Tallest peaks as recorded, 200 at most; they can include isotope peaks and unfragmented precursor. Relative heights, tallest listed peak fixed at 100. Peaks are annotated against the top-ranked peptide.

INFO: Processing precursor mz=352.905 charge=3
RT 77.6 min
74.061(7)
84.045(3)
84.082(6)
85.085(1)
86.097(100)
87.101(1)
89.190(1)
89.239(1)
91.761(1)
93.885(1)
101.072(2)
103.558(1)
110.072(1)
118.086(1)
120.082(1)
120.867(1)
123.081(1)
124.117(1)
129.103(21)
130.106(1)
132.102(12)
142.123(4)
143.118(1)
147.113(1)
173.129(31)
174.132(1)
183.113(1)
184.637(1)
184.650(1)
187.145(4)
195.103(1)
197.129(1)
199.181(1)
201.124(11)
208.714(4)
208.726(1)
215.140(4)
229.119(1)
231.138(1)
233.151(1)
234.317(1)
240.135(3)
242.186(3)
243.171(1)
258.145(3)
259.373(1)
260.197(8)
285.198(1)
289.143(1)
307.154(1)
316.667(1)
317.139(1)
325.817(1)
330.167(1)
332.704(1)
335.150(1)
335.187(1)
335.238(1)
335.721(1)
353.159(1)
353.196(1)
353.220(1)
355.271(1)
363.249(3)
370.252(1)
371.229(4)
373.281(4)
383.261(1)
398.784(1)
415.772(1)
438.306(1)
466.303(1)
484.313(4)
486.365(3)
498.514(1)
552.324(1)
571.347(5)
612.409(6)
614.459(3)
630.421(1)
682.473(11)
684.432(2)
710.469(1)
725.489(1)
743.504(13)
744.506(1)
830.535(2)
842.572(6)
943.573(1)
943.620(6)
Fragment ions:
132.102 → y1 +I
260.197 → y2 +K
373.281 → y3 +I
187.145 → y3 2+
486.365 → y4 +I
614.459 → y5 +K
743.504 → y6 +E
842.572 → y7 +V
943.620 → y8 +T
215.140 → b2 +IT
571.347 → b5 +VEK
684.432 → b6 +I
242.186 → y2-H2O
243.171 → y2-NH3
355.271 → y3-H2O
725.489 → y6-H2O
363.249 → y6-H2O 2+
197.129 → b2-H2O
173.129 → internal TV-CO
183.113 → internal TV-H2O
201.124 → internal TV
229.119 → internal VE
240.135 → internal EK-H2O
258.145 → internal EK
330.167 → internal TVE
353.220 → internal EKI-H2O
371.229 → internal EKI
484.313 → internal EKII
74.061 → immonium T
84.045 → immonium E-H2O
84.082 → immonium K-NH3
86.097 → immonium L/I
85.085 → immonium K-NH3 iso1
87.101 → immonium L/I iso1
174.132 → internal TV-CO iso1
744.506 → y6 iso1
Potential peptides:
#1 ITVEKIIKI (prob. 99%)
Modified residues: none; Calculated mass: 1055.6954 Da; Backbone bonds with an ion: 8 of 8; From protein: Plectin (PLEC, Q15149); Precursor neutral mass: 1055.693 Da; Stretches of unproven order: none

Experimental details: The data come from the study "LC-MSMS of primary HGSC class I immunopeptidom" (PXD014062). Sample from Homo sapiens. Sample conditions: material: ovarian tumor tissue; clinical group: high-grade serous ovarian carcinoma; extract: MHC class I immunoprecipitated peptides (W6/32). The experiment did not involve protease digestion of the sample. The data come from Q Exactive HF.